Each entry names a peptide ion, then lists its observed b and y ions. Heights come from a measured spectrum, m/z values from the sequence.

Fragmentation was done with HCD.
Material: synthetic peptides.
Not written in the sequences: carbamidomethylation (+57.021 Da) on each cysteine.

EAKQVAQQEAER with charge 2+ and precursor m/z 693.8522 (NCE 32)
	175.119|12 y1
	201.087|2 b2
	304.162|3 y2
	329.182|6 b3
	375.199|11 y3
	457.241|20 b4
	504.241|7 y4
	529.765|2 y9++
	556.309|7 b5
	593.812|31 y10++
	627.346|3 b6
	629.331|8 y11++
	632.300|17 y5
	755.405|2 b7
	760.358|29 y6
	831.396|100 y7
	930.464|78 y8
	1058.522|60 y9
	1186.617|2 y10

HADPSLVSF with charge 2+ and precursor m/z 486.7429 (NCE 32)
	166.086|86 y1
	209.103|18 b2
	253.118|100 y2
	324.130|51 b3
	352.187|2 y3
	404.203|4 b8++
	421.183|2 b4
	508.215|28 b5
	621.299|89 b6
	720.367|30 b7
	807.400|5 b8

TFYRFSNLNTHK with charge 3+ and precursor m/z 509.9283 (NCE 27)
	147.113|3 y1
	249.123|10 b2
	284.172|3 y2
	306.677|2 y5++
	385.219|2 y3
	499.262|8 y4
	558.799|3 y9++
	568.288|1 b4
	612.346|4 y5
	622.807|3 b10++
	640.331|100 y10++
	713.865|24 y11++
	726.389|2 y6
	802.388|1 b6
	916.431|5 b7

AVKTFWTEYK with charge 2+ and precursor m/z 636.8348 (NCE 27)
	147.113|9 y1
	171.113|10 b2
	299.208|7 b3
	310.176|30 y2
	400.255|12 b4
	439.219|4 y3
	540.266|11 y4
	547.324|4 b5
	551.782|100 y8++
	601.316|10 y9++
	726.346|16 y5
	733.403|4 b6
	834.451|1 b7
	873.414|31 y6
	963.493|10 b8
	974.462|74 y7
	1102.557|31 y8
	1126.557|3 b9

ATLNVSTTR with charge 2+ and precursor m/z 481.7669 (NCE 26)
	173.092|26 b2
	175.119|2 y1
	276.167|3 y2
	286.176|2 b3
	339.182|2 y6++
	377.214|12 y3
	395.725|22 y7++
	400.219|10 b4
	446.248|7 y8++
	464.246|100 y4
	499.287|11 b5
	563.315|48 y5
	677.358|99 y6
	790.442|55 y7
	891.489|3 y8